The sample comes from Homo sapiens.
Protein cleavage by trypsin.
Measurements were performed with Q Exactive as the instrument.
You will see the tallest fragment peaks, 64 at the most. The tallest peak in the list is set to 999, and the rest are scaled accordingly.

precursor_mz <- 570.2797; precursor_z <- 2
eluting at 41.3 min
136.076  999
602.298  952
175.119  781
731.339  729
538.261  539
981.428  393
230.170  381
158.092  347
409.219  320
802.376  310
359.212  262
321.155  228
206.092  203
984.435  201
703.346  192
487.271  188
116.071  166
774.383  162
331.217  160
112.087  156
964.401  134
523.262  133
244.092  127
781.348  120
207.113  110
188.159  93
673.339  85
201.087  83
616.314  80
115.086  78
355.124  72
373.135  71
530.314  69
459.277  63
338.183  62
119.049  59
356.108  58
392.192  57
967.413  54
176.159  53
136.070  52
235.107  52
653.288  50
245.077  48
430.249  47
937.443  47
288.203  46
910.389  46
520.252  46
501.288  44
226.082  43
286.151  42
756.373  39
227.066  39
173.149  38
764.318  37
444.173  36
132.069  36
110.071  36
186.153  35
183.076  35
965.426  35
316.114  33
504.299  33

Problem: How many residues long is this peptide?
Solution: 7 residues long.

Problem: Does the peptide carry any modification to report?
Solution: Yes, a TMT 6/10/11-plex tag on the N-terminus.

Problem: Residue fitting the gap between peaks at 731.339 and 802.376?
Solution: The observed gap, 71.037, agrees with the residue mass of alanine (A), 71.037.

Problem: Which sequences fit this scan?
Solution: (tmt)-EQDEAYR
Confidence: very high

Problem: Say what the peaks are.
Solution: 112.087: imm(R-NH3), 136.076: imm(Y), 158.092: y1-NH3, 175.119: y1, 183.076: internal EA-H2O, 201.087: internal EA, 207.113: internal AY-CO, 227.066: internal DE-H2O, 230.170: intact tag, 235.107: internal AY, 244.092: internal QD, 245.077: internal DE, 316.114: internal DEA, 321.155: y2-NH3, 331.217: a1, 338.183: y2, 355.124: internal QDE-H2O, 359.212: b1, 373.135: internal QDE, 392.192: y3-NH3, 409.219: y3, 444.173: internal QDEA, 459.277: a2, 487.271: b2, 520.252: y4-H2O, 538.261: y4, 602.298: b3, 653.288: y5, 703.346: a4, 731.339: b4, 764.318: y6-NH3, 774.383: a5, 781.348: y6, 802.376: b5

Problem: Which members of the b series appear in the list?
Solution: b1, b2, b3, b4 and b5.

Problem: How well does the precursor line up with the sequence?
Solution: Error -0.8 ppm vs. calculated m/z 570.2802.